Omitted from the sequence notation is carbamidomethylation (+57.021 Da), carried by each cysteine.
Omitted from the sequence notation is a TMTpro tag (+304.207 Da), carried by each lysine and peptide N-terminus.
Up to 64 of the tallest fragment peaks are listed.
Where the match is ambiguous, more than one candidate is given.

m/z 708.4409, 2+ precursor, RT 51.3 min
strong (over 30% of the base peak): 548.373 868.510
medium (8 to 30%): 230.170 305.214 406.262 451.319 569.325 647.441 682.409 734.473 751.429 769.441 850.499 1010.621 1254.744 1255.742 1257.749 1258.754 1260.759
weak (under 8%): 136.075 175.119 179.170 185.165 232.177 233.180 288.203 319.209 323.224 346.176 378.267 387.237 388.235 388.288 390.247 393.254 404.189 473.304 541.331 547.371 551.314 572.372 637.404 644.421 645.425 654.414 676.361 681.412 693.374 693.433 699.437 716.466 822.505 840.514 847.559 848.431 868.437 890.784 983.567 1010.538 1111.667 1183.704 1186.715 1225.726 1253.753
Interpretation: TYISVPK
Match confidence: 99%
Mods: only the fixed ones; Formula: C54[13C]14H112N10[15N]4O17; Theoretical neutral mass: 1414.8681 Da; Error: -0.6 ppm; Matched intensity: 67%; Bond coverage: 6 of 6; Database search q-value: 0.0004; Organism: Mus musculus
Fragment assignments: {"451.319": "y1 +K", "548.373": "y2 +P", "647.441": "y3 +V", "734.473": "y4 +S", "847.559": "y5 +I", "1010.621": "y6 +Y", "406.262": "b1 +T", "569.325": "b2 +Y", "682.409": "b3 +I", "769.441": "b4 +S", "868.510": "b5 +V", "716.466": "y4-H2O", "551.314": "b2-H2O", "751.429": "b4-H2O", "850.499": "b5-H2O", "378.267": "a1", "541.331": "a2", "654.414": "a3", "840.514": "a5", "699.437": "parent-H2O++", "136.075": "imm Y", "305.214": "intact tag"}

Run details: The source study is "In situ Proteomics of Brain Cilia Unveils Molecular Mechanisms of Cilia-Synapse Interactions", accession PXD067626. Organism of origin: Mus musculus. The sample: extract: streptavidin-enriched biotinylated proteins; fraction: fraction 9. Enzymatic digestion was performed using trypsin. Fragmentation type: HCD.